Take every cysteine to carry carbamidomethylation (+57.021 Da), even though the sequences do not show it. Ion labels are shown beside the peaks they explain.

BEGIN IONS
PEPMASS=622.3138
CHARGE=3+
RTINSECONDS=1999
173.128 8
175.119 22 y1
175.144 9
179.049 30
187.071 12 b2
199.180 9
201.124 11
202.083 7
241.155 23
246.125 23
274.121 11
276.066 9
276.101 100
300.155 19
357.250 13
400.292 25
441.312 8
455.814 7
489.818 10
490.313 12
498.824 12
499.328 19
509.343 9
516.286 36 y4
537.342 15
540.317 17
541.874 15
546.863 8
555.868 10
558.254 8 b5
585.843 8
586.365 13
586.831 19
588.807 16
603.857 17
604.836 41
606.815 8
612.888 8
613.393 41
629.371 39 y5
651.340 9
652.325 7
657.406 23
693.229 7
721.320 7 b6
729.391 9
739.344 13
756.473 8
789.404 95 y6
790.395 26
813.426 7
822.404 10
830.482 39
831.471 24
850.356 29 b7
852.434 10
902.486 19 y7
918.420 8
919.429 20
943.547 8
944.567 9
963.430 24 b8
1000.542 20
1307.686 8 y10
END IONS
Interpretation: ADQDKYELLCLNNIR
Probability: 0.99
Competing matches: none close
Mods: only the fixed ones
Elemental formula: C79H129N23O27S
Calculated mass: 1863.9149 Da
Mass error: +2.5 ppm
Matched intensity: 25%
Bonds covered: 9 of 14
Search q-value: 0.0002
Source protein: Lactotransferrin (LTF, M3YUR9)
Protein positions: 243-257
Measured neutral mass: 1863.920 Da

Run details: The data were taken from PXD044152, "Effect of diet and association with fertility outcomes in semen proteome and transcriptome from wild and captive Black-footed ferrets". organism=Mustela nigripes. Sample details: material: semen (pooled by diet group); method: C18 nanoLC 60 min, Orbitrap Exploris 480, data-dependent acquisition. Enzymatic digestion was performed using trypsin.